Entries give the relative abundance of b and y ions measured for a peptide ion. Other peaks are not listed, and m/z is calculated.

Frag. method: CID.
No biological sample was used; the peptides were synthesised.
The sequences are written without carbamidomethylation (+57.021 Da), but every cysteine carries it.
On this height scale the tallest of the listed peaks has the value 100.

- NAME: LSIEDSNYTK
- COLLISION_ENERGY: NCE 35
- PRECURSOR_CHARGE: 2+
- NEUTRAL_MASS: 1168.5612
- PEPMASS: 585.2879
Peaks
[201.123, 12.9] "b2";[248.160, 6.2] "y2";[314.207, 2.5] "b3";[411.224, 5.1] "y3";[443.250, 17.1] "b4";[485.230, 82.7] "y8²⁺";[525.267, 8.1] "y4";[528.746, 5.7] "y9²⁺";[558.277, 14.0] "b5";[612.299, 20.4] "y5"
[645.309, 1.9] "b6";[727.326, 64.9] "y6";[759.352, 1.6] "b7";[856.368, 100.0] "y7";[922.415, 4.2] "b8";[969.452, 82.2] "y8";[1023.463, 4.8] "b9";[1056.484, 20.1] "y9"
END

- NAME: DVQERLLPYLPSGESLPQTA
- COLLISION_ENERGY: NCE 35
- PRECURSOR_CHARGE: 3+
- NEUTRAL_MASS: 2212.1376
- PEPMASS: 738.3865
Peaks
[215.103, 1.6] "b2";[319.161, 1.2] "y3";[343.161, 4.0] "b3";[371.198, 7.1] "b6²⁺";[416.214, 33.5] "y4";[427.740, 12.0] "b7²⁺";[472.204, 6.6] "b4";[476.267, 17.9] "b8²⁺";[529.298, 8.6] "y5";[557.798, 38.3] "b9²⁺"
[614.340, 83.9] "b10²⁺";[616.330, 24.9] "y6";[628.305, 30.5] "b5";[662.867, 19.7] "b11²⁺";[706.383, 100.0] "b12²⁺";[734.893, 0.5] "b13²⁺";[741.389, 4.6] "b6";[745.373, 6.9] "y7";[799.415, 12.8] "b14²⁺";[802.394, 13.5] "y8"
[842.931, 11.4] "b15²⁺";[854.473, 66.8] "b7";[871.478, 15.2] "y16²⁺";[889.426, 10.7] "y9";[899.473, 99.5] "b16²⁺";[947.999, 15.9] "b17²⁺";[951.526, 15.8] "b8";[986.479, 54.5] "y10";[1012.028, 38.7] "b18²⁺";[1049.563, 9.5] "y19²⁺"
[1062.552, 11.2] "b19²⁺";[1099.563, 5.7] "y11";[1114.589, 7.3] "b9";[1227.673, 29.6] "b10";[1262.626, 0.7] "y12";[1324.726, 0.3] "b11";[1359.679, 9.1] "y13";[1597.822, 0.2] "b14";[1797.938, 0.2] "b16"
END

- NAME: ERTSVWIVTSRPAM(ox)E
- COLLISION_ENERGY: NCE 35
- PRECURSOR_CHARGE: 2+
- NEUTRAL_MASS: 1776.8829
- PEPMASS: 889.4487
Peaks
[286.151, 1.2] "b2";[463.186, 8.1] "y4";[536.793, 2.4] "b9²⁺";[573.299, 5.5] "b5";[580.309, 0.6] "b10²⁺";[619.287, 2.5] "y5";[696.353, 0.9] "y12²⁺";[706.319, 2.8] "y6";[742.404, 56.1] "b13²⁺";[759.378, 5.0] "b6"
[807.367, 18.0] "y7";[815.922, 36.2] "b14²⁺";[824.927, 100.0] "y14²⁺";[872.462, 14.8] "b7";[906.435, 8.0] "y8";[971.531, 12.7] "b8";[1019.519, 1.4] "y9";[1072.579, 7.5] "b9";[1159.611, 2.4] "b10";[1205.598, 8.0] "y10"
[1304.667, 1.8] "y11";[1315.712, 3.1] "b11";[1391.699, 1.2] "y12";[1492.746, 1.7] "y13"
END